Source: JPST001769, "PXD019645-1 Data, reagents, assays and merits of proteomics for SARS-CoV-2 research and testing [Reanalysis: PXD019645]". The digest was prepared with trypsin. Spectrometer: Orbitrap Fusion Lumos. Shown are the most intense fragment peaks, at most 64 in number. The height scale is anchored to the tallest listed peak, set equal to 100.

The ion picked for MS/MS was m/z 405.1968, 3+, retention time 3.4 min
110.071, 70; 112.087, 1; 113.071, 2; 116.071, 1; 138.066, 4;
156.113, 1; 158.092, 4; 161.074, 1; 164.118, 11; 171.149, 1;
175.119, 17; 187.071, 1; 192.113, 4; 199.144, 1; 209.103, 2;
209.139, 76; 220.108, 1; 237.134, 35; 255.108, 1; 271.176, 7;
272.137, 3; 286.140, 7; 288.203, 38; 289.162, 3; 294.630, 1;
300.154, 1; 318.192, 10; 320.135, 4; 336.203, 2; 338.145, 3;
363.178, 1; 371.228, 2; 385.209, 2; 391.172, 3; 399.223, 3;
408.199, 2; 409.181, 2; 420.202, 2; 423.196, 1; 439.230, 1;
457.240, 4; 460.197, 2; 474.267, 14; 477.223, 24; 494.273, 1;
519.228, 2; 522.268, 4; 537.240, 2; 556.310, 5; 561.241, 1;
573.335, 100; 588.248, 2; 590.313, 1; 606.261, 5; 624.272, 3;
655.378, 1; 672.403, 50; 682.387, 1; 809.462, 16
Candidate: EAHAQSIGMNR 99%
Formula: C48H80N18O17S | Neutral mass: 1212.569 Da
Peak identities:
110.071,imm. H
112.087,imm. R-NH3
158.092,y1-NH3
175.119,y1
272.137,y2-NH3
289.162,y2
320.135,b3-H2O
338.145,b3
391.172,b4-H2O
408.199,int(AHAQ)
409.181,b4
420.202,y3
460.197,y4-NH3
477.223,y4
519.228,b5-H2O
537.240,b5
606.261,b6-H2O
624.272,b6